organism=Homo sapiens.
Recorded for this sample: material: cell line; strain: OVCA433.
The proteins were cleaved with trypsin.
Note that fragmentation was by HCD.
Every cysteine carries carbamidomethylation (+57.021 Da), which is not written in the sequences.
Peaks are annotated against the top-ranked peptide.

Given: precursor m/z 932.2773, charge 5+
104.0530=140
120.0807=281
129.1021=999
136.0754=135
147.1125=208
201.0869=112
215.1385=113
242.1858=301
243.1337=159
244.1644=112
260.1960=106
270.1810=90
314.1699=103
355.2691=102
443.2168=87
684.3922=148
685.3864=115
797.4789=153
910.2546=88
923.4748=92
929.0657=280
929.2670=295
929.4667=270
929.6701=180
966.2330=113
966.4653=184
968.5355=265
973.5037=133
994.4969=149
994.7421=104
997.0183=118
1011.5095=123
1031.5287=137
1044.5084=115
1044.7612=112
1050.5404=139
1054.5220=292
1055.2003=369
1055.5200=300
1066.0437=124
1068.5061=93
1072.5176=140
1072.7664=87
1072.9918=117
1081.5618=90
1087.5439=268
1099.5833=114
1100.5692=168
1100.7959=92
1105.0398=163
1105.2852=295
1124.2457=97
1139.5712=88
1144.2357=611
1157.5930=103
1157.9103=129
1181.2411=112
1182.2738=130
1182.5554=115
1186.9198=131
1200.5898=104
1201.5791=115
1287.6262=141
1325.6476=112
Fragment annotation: 147.1125: y1 +K; 260.1960: y2 +I; 997.0183: y16^2+; 1054.5220: y17^2+ +D; 1200.5898: y19^2+ +YE; 1011.5095: y24^3+; 1087.5439: y26^3+ +VE; 1144.2357: y28^3+ +GL; 1186.9198: y29^3+ +Q; 1287.6262: y32^3+ +GNM; 242.1858: b2 +LK; 355.2691: b3 +L; 684.3922: b6 +EAE; 797.4789: b7 +L; 968.5355: b9 +GN; 1099.5833: b10 +M; 1050.5404: b27^3+; 129.1021: y1-H2O; 1081.5618: b10-H2O; 270.1810: int. GLV; 314.1699: int. LEA; 104.0530: imm(M); 120.0807: imm(F); 136.0754: imm(Y)
Top candidate: LKLEAELGNMQGLVEDFKNKYEDEINKRTEMENEFVLIK
Probability: 0.90
Chemical formula: C205H330N52O67S2
Calculated mass: 4656.3455 Da
Share of listed intensity explained: 47%
Bonds covered: 15 of 38
Protein match: Keratin, type II cytoskeletal 8 (KRT8, P05787)
Location: 159-197
Species: Homo sapiens
Order not shown by the fragments: L1-K2, E4-E6, G8-N9, G12-L13, V14-E15, D16-K20, Y21-E22, E24-K27, R28-L37